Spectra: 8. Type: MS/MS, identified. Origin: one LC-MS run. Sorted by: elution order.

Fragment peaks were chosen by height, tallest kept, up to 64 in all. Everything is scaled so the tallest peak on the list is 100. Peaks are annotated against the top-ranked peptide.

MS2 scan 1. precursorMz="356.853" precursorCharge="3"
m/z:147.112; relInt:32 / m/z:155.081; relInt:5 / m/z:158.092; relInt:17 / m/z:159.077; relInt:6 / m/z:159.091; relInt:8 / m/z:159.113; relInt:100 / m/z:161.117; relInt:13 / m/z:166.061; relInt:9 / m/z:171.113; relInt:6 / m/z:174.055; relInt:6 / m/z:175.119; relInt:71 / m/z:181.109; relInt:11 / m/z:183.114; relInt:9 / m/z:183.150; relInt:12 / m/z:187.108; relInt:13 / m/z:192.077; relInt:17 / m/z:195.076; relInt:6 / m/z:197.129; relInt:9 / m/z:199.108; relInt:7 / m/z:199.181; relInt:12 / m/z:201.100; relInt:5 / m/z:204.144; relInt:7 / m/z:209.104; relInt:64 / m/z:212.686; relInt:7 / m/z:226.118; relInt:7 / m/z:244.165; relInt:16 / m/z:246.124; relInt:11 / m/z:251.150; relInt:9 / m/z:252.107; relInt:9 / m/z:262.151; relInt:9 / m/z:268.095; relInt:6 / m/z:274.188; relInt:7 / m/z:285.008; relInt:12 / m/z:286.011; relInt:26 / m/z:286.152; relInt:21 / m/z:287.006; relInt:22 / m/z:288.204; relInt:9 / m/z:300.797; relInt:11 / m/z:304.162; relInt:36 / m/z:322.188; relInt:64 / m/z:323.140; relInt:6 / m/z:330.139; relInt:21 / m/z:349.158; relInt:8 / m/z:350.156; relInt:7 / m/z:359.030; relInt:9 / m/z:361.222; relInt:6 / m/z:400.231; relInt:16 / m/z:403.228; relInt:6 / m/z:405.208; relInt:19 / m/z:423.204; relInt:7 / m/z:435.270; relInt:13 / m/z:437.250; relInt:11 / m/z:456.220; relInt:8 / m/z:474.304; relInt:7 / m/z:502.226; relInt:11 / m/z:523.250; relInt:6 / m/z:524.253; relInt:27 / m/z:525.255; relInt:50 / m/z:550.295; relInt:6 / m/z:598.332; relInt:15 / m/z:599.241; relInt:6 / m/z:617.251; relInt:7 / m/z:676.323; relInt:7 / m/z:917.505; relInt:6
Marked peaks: 158.092 [y(1)-NH3]; 175.119 [y(1)]; 181.109 [a(2)]; 209.104 [b(2)]; 286.152 [y(2)-H2O]; 304.162 [y(2)]; 322.188 [b(3)]; 405.208 [y(3)]; 435.270 [b(4)]; 502.226 [y(4)-NH3]; 550.295 [b(5)]; 617.251 [y(5)-NH3]
Candidate sequences:
#1 AHLLDNTER (99%)
PTMs: none
Intensity explained: 34%
From protein: Vesicle transport through interaction with t-SNAREs homolog 1A (Vti1a, Q9JI51)
Observed mass: 1067.537 Da

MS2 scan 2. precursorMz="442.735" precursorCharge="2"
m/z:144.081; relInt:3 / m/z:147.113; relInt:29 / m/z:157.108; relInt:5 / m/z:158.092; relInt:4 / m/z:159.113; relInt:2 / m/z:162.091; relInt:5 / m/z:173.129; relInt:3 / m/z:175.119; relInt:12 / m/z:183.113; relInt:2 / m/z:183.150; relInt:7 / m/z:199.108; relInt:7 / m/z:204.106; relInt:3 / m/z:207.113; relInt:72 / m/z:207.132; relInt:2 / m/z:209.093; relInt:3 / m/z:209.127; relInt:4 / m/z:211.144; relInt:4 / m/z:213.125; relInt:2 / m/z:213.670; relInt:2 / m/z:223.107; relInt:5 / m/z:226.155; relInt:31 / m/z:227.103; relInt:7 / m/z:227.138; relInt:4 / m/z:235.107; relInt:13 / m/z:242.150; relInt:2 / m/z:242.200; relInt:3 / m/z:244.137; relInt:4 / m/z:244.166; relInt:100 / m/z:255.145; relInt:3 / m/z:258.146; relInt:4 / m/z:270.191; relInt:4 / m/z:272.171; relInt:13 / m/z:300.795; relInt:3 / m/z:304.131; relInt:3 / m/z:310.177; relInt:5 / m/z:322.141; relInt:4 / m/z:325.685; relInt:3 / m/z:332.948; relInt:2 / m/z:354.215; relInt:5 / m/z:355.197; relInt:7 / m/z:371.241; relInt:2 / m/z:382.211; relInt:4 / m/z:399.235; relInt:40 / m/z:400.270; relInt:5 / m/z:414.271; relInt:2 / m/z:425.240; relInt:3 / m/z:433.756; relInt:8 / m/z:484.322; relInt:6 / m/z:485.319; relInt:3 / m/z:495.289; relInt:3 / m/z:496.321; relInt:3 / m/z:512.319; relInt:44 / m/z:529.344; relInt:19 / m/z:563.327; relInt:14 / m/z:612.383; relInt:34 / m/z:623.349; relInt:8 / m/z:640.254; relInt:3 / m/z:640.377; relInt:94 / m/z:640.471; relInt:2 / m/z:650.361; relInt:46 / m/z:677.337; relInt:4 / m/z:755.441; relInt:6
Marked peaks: 157.108 [y(1)-H2O]; 158.092 [y(1)-NH3]; 175.119 [y(1)]; 207.113 [a(2)]; 235.107 [b(2)]; 255.145 [y(2)-NH3]; 272.171 [y(2)]; 304.131 [b(3)-H2O]; 322.141 [b(3)]; 325.685 [y(5)++]; 400.270 [y(3)]; 563.327 [y(4)]; 650.361 [y(5)]
Candidate sequences:
#1 SFSYKPR (98%)
PTMs: none
Intensity explained: 26%
Observed mass: 883.455 Da

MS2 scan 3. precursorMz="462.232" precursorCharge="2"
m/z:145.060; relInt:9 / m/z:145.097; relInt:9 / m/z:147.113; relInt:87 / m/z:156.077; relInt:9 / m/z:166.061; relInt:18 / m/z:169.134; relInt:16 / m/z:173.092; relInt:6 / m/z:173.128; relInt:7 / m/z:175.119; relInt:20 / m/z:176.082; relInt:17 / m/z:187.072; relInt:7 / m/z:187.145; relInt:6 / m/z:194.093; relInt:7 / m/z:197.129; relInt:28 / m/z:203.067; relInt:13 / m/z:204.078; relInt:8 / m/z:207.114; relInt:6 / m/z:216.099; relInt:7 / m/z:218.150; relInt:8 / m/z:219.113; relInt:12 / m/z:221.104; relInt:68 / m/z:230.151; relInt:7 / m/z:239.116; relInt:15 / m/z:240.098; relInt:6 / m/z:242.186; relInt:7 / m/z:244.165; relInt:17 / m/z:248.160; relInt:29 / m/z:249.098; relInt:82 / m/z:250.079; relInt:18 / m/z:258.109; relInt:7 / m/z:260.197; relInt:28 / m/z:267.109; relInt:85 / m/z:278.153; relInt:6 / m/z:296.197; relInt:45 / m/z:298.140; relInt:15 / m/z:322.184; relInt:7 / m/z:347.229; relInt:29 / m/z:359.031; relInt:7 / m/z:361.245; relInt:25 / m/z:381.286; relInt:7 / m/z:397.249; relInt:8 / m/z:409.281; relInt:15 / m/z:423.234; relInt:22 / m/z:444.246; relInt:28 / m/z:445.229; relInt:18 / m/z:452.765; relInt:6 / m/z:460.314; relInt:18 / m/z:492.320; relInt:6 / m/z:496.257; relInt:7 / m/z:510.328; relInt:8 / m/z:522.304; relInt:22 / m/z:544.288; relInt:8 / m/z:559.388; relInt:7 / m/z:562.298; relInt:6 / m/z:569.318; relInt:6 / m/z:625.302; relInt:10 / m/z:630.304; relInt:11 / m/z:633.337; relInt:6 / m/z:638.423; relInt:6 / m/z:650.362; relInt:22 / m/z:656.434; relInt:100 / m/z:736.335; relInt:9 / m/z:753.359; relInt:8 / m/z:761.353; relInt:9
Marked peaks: 145.060 [b(2)]; 175.119 [y(1)]; 322.184 [y(2)]; 423.234 [y(3)]; 522.304 [y(4)]; 633.337 [y(5)-NH3]; 650.362 [y(5)]
Candidate sequences:
#1 SGEQVTFR (90%)
PTMs: none
Intensity explained: 9%
Observed mass: 922.449 Da

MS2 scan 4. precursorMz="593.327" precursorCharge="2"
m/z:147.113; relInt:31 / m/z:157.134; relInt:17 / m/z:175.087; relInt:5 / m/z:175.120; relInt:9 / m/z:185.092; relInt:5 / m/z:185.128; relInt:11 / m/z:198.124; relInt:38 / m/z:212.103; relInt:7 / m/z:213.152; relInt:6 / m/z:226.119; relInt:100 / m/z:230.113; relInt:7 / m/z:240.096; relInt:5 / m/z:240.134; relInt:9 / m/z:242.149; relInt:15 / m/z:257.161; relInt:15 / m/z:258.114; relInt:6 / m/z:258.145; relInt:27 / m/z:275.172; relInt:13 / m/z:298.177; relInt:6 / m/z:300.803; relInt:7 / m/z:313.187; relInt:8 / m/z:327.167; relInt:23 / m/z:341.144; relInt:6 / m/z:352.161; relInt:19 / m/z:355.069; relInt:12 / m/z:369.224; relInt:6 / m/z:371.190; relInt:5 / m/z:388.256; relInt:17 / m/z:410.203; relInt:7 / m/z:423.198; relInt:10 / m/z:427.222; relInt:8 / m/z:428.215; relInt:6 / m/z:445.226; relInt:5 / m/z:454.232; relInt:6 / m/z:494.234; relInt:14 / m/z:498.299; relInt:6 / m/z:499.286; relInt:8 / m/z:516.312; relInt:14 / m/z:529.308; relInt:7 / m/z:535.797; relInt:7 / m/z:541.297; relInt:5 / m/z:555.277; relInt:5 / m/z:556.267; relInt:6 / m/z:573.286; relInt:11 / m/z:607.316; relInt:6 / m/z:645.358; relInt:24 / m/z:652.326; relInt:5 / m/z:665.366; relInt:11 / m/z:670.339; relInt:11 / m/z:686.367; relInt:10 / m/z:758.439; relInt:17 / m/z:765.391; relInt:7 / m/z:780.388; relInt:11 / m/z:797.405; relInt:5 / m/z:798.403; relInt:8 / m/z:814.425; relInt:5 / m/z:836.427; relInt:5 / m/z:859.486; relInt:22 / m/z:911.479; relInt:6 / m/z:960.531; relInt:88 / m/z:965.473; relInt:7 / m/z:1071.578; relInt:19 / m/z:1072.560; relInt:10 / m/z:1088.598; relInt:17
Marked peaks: 147.113 [y(1)]; 198.124 [a(2)]; 212.103 [int. QT-H2O]; 226.119 [b(2)]; 230.113 [int. QT]; 242.149 [int. QL]; 257.161 [y(2)-H2O]; 258.145 [y(2)-NH3]; 275.172 [y(2)]; 327.167 [b(3)]; 371.190 [int. LEQ]; 388.256 [y(3)]; 410.203 [b(4)-H2O]; 428.215 [b(4)]; 445.226 [int. TTLE]; 499.286 [y(4)-NH3]; 516.312 [y(4)]; 535.797 [y(9)-H2O++]; 541.297 [b(5)]; 645.358 [y(5)]; 652.326 [b(6)-H2O]; 670.339 [b(6)]; 758.439 [y(6)]; 780.388 [b(7)-H2O]; 798.403 [b(7)]; 859.486 [y(7)]; 911.479 [b(8)]; 960.531 [y(8)]; 1071.578 [y(9)-NH3]; 1088.598 [y(9)]
Candidate sequences:
#1 PQTTLEQLQK (90%)
PTMs: none
Intensity explained: 68%
Observed mass: 1184.639 Da

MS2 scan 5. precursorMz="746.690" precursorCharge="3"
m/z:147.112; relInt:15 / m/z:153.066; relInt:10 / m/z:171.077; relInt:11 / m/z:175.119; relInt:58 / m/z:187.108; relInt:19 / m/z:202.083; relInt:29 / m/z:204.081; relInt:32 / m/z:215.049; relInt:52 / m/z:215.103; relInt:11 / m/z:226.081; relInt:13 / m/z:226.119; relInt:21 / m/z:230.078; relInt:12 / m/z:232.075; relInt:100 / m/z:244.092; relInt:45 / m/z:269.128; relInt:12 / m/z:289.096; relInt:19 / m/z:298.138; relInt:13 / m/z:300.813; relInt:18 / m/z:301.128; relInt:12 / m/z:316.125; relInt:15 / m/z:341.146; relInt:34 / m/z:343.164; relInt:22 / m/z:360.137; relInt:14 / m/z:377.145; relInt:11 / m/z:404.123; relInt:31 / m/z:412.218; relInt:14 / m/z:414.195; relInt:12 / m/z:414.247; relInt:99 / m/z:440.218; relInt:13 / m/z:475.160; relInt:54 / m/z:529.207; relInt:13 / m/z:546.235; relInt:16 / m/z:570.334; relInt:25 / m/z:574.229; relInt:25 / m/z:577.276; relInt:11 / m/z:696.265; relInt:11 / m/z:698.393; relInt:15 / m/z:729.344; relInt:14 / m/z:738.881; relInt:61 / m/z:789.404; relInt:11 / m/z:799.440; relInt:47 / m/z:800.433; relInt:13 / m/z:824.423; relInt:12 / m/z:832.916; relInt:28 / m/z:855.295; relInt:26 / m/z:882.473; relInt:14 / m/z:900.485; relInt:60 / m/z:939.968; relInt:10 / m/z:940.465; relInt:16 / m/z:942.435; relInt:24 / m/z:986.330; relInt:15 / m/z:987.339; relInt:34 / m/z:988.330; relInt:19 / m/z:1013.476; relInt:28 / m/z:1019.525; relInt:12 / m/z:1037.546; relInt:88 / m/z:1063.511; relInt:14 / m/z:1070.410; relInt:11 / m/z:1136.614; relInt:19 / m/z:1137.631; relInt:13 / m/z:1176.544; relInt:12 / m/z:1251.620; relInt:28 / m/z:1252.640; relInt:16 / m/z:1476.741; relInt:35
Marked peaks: 175.119 [y(1)]; 187.108 [int. VS]; 204.081 [a(2)]; 215.103 [int. DV]; 226.119 [int. PQ]; 232.075 [b(2)]; 244.092 [int. QD]; 289.096 [int. C(+57.02)Q]; 341.146 [int. PQD]; 360.137 [b(3)]; 404.123 [int. C(+57.02)QD]; 414.195 [int. STPQ]; 414.247 [y(4)]; 475.160 [b(4)]; 546.235 [a(5)]; 570.334 [y(6)]; 574.229 [b(5)]; 577.276 [int. PQDVH]; 698.393 [y(7)]; 738.881 [y(14)++]; 789.404 [y(15)++]; 799.440 [y(8)]; 832.916 [y(16)++]; 882.473 [y(9)-H2O]; 900.485 [y(9)]; 939.968 [y(18)++]; 940.465 [y(18)++ iso1]; 1037.546 [y(10)]; 1136.614 [y(11)]; 1476.741 [y(14)]
Candidate sequences:
#1 AC(+57.02)QDVSTPQDVHTTQGVPAAR (99%)
PTMs: carbamidomethylation on C2
Intensity explained: 64%
From protein: Vacuolar protein sorting 13 homolog C (Vps13c, A0A8I5ZMR7)
Observed mass: 2237.048 Da

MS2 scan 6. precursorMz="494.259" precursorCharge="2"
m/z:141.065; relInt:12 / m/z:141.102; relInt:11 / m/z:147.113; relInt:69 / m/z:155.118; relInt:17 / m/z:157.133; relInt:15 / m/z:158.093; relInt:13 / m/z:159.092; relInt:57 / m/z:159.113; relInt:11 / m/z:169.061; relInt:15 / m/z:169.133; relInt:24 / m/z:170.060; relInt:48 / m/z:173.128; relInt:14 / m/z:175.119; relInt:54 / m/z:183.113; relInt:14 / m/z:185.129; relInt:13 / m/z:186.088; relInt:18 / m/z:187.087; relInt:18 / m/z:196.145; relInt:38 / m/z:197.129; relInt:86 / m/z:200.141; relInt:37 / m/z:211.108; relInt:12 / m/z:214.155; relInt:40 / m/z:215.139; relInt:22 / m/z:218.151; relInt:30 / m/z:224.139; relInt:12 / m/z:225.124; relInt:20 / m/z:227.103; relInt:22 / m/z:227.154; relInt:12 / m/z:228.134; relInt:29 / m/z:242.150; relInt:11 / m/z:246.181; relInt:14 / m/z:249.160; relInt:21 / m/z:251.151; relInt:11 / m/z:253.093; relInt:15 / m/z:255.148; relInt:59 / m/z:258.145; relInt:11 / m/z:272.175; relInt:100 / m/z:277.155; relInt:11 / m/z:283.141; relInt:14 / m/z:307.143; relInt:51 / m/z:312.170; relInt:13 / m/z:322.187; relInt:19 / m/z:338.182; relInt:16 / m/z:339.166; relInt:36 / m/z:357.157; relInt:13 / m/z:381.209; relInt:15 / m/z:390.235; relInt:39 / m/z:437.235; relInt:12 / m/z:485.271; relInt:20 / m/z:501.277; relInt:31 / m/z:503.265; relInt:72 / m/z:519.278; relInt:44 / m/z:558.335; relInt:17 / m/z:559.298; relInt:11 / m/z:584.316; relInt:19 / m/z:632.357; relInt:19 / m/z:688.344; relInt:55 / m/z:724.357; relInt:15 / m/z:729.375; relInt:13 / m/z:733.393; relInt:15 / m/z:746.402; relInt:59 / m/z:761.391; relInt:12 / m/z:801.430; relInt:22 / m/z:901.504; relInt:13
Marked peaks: 147.113 [y(1)]; 159.092 [W immonium]; 272.175 [a(2)]; 283.141 [int. GQP]; 307.143 [y(2)]; 357.157 [int. PVC(+57.02)]; 503.265 [y(4)]; 688.344 [y(6)]; 801.430 [y(7)]
Candidate sequences:
#1 WIGQPVC(+57.02)K (99%)
PTMs: carbamidomethylation on C7
Intensity explained: 27%
Observed mass: 986.503 Da

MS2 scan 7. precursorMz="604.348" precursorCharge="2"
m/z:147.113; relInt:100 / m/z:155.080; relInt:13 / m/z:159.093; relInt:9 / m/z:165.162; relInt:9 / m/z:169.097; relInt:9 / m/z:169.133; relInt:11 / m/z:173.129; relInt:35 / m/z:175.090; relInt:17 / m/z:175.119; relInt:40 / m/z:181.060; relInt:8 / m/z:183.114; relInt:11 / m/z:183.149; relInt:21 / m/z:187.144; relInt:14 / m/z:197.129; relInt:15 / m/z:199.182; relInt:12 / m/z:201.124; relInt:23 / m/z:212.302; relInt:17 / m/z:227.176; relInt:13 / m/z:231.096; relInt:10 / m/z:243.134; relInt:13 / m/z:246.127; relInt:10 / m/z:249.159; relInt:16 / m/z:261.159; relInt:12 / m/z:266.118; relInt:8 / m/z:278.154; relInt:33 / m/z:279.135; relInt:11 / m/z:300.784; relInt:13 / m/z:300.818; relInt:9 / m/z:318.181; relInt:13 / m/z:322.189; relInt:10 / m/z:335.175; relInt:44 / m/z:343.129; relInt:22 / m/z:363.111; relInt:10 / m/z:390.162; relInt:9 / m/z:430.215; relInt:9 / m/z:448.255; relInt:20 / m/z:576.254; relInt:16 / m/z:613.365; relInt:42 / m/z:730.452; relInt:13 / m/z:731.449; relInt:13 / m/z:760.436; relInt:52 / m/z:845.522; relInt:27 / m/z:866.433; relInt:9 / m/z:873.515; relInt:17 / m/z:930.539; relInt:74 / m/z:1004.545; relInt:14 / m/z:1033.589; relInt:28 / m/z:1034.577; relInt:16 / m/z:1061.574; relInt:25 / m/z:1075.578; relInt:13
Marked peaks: 147.113 [y(1)]; 199.182 [int. LL-CO]; 227.176 [int. LL]; 231.096 [int. TE]; 243.134 [int. EL]; 261.159 [int. LF]; 278.154 [y(2)]; 318.181 [int. FLG]; 335.175 [y(3)]; 448.255 [y(4)]; 613.365 [b(5)]; 760.436 [b(6)]; 845.522 [a(7)]; 873.515 [b(7)]; 930.539 [b(8)]; 1033.589 [y(9)-H2O]; 1061.574 [b(9)]
Candidate sequences:
#1 RTELLFLGMK (99%)
PTMs: none
Intensity explained: 53%
From protein: Pipecolic acid and sarcosine oxidase (Pipox, F7EUG0)
Observed mass: 1206.681 Da

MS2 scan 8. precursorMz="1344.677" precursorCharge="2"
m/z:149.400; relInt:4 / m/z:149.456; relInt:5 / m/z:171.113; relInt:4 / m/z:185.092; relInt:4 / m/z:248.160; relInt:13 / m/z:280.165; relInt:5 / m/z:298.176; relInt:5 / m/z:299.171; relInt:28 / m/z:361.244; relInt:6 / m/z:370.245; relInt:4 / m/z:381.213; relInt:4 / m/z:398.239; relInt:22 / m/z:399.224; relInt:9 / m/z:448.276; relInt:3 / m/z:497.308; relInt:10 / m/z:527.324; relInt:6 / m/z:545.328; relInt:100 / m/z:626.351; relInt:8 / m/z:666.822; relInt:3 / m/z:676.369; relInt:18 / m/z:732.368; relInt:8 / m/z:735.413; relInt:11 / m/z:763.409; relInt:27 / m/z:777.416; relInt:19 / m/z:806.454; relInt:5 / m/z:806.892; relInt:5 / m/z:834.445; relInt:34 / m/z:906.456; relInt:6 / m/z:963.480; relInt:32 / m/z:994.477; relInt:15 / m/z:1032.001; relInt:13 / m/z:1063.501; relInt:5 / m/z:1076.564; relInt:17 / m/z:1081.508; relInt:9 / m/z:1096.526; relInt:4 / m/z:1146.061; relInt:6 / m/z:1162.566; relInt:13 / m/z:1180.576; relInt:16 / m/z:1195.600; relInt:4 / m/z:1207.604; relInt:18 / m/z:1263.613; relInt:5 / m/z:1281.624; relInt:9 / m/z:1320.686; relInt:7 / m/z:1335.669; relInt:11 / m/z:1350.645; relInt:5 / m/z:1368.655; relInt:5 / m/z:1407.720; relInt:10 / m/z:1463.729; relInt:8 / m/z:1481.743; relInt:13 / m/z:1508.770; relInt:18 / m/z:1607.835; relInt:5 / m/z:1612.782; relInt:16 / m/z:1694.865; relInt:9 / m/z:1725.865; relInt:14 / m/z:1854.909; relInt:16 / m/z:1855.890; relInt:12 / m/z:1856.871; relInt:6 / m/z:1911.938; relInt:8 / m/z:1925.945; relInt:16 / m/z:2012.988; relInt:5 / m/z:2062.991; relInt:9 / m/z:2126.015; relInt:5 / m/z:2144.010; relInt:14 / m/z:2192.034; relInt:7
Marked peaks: 171.113 [b(2)]; 185.092 [int. PS]; 248.160 [y(2)]; 280.165 [int. PSI-H2O]; 298.176 [int. PSI]; 299.171 [b(3)]; 361.244 [y(3)]; 370.245 [a(4)]; 381.213 [b(4)-NH3]; 398.239 [b(4)]; 399.224 [int. PSIT]; 448.276 [y(4)]; 497.308 [b(5)]; 527.324 [y(5)-H2O]; 545.328 [y(5)]; 626.351 [b(6)]; 676.369 [y(6)]; 732.368 [b(14)-H2O++]; 735.413 [a(7)]; 763.409 [b(7)]; 777.416 [y(7)]; 806.454 [a(8)]; 806.892 [b(15)++]; 834.445 [b(8)]; 906.456 [y(8)]; 963.480 [y(9)]; 994.477 [b(9)]; 1032.001 [y(19)++]; 1063.501 [b(10)-H2O]; 1076.564 [y(10)]; 1081.508 [b(10)]; 1096.526 [y(20)++]; 1146.061 [y(21)++]; 1162.566 [b(11)-H2O]; 1180.576 [b(11)]; 1195.600 [y(22)++]; 1207.604 [y(11)]; 1263.613 [b(12)-H2O]; 1281.624 [b(12)]; 1320.686 [y(12)]; 1335.669 [precursor-H2O++]; 1350.645 [b(13)-H2O]; 1368.655 [b(13)]; 1407.720 [y(13)]; 1463.729 [b(14)-H2O]; 1481.743 [b(14)]; 1508.770 [y(14)]; 1607.835 [y(15)]; 1612.782 [b(15)]; 1694.865 [y(16)]; 1725.865 [b(16)]; 1854.909 [y(17)]; 1911.938 [b(18)]; 1925.945 [y(18)]; 2012.988 [b(19)]; 2062.991 [y(19)]; 2126.015 [b(20)-H2O]; 2144.010 [b(20)]; 2192.034 [y(20)]
Candidate sequences:
#1 GLQVVEHAC(+57.02)SVTSLMLGETMPSITK (99%)
PTMs: carbamidomethylation on C9
Intensity explained: 96%
From protein: Methylmalonate-semialdehyde/malonate-semialdehyde dehydrogenase [acylating], mitochondrial (Aldh6a1, Q02253)
Observed mass: 2687.339 Da

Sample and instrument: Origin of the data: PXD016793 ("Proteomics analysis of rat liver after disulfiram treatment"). Origin (species): Rattus norvegicus. Liver homogenized in sodium deoxycholate buffer, reduced/alkylated (TCEP, chloroacetamide), trypsin digested, SDB-RPS StageTip cleanup; nanoLC C18 120 min gradient, Q Exactive HF-X DDA top20 HCD positive mode; MaxQuant LFQ. The sample: strain: Sprague-Dawley; material: liver; treatment: disulfiram; dose: 100 mg/kg body weight; medium: standard diet; time: 12 weeks. Enzyme used for proteolysis: trypsin. Acquired with HCD fragmentation.